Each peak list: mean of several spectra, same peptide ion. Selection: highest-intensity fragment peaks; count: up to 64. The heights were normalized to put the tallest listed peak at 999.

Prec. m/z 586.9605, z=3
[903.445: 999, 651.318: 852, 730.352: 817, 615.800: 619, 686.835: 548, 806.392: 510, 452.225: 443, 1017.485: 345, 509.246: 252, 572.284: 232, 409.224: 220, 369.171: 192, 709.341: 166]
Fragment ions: y3 +HPR = 409.224, y4 +Y = 572.284, y5 +H = 709.341, y6 +P = 806.392, y7 +P = 903.445, y7++ = 452.225, y8 +N = 1017.485, y8++ = 509.246, y11++ +GGV = 615.800, y12++ +A = 651.318, y13++ +A = 686.835, y14++ +S = 730.352, b4-H2O = 369.171
Best hit: ADLSAAGGVNPPHYHPR
Estimated probability: 0.99
Modified residues: none; Calculated monoisotopic mass: 1757.8598 Da; Matched intensity: 100%; Cleavages seen: 10 of 16; Order taken from the database: A1-L3, G7-V9, H15-R17

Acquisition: In terms of species, the sample is from Zea mays. Frag. method: CID.